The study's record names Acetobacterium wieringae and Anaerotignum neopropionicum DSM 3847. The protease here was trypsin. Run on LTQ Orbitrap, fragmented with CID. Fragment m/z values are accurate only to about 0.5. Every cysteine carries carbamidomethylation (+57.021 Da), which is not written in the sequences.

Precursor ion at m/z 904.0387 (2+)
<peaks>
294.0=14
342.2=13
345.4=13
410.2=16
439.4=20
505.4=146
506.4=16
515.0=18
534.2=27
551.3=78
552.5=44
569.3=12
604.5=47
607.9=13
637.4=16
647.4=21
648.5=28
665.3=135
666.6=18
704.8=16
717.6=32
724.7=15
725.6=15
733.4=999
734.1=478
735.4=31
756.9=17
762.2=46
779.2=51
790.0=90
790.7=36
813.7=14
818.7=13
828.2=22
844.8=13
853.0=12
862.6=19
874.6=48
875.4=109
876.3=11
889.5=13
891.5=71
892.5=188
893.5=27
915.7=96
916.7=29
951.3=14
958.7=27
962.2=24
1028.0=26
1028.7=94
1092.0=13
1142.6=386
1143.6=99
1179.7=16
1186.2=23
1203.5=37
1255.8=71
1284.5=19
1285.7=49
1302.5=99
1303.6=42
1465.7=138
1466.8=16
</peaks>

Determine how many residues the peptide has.
Residues: 16.

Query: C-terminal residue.
Residue: arginine (R).

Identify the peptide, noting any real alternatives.
DLLPLINLPTLVCVAR, probability 90%

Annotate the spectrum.
y4+ (505.4); y5+ (604.5); y8+ (915.7); y9+ (1028.7); y10+ (1142.6); y11+ (1255.8); y13+ (1465.7); y13++ (733.4); y14++ (790.0); b6+ (665.3); b7+ (779.2); b8+ (892.5); b11+ (1203.5); b12+ (1302.5); b5-H2O+ (534.2); b6-H2O+ (647.4); b7-NH3+ (762.2); b8-H2O+ (874.6); b8-NH3+ (875.4); b12-NH3+ (1285.7); y4+ 13C (506.4); b8-NH3+ 13C (876.3); b8+ 13C (893.5); y8+ 13C (916.7); y10+ 13C (1143.6); b12+ 13C (1303.6); y13+ 13C (1466.8)

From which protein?
AB hydrolase superfamily protein YdjP (ydjP, A0A1F2PCB4, Acetobacterium wieringae), residues 204 to 219.

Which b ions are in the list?
b6, b7, b8, b11 and b12.

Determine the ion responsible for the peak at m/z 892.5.
The peak at m/z 892.5 is b8+: the first 8 residues (DLLPLINL), charge 1+.

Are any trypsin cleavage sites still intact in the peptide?
Zero.